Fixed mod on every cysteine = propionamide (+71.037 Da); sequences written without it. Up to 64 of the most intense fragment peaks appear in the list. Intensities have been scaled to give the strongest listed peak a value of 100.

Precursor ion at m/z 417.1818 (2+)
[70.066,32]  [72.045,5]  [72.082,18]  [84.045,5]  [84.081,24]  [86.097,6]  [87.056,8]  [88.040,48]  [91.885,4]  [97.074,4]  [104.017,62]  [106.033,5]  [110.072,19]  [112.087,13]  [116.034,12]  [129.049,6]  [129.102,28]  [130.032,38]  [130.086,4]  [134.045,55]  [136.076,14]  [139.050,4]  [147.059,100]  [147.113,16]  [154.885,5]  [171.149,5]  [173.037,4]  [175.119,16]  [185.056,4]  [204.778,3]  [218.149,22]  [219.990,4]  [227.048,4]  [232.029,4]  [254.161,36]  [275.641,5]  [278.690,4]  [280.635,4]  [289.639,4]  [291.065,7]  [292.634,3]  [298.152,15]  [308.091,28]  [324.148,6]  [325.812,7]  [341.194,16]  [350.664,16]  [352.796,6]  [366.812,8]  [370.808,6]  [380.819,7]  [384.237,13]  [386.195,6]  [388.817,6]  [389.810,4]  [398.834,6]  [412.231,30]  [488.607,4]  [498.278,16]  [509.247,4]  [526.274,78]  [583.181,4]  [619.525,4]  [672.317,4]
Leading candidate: RPSANCD
Estimated confidence: 90%
PTMs: only the fixed ones
Share of listed intensity explained: 42%
Cleavages seen: 5 of 6
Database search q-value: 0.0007
Protein: Glutamine synthetase (GLUL, P15104)
Location: 341-347
Protein's organism: Homo sapiens
Residues whose order the peaks leave open: R1-P2
Interpreted peaks: P immonium at 70.066, N immonium at 87.056, D immonium at 88.040, R-NH3 immonium at 112.087, y1-H2O at 116.034, y1 at 134.045, b2 at 254.161, y2 at 308.091, b3 at 341.194, b6^2+ at 350.664, a4 at 384.237, b4 at 412.231, a5 at 498.278, b5-NH3 at 509.247, b5 at 526.274

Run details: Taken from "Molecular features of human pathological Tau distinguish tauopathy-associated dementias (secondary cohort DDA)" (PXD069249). Species of origin: Homo sapiens. Sample conditions: material: brain tissue, Brodmann area 39; extract: sarkosyl-insoluble fraction; clinical group: corticobasal degeneration. Peptides were generated by digestion with trypsin. Tandem mass spectra were obtained on Q Exactive HF by means of HCD fragmentation.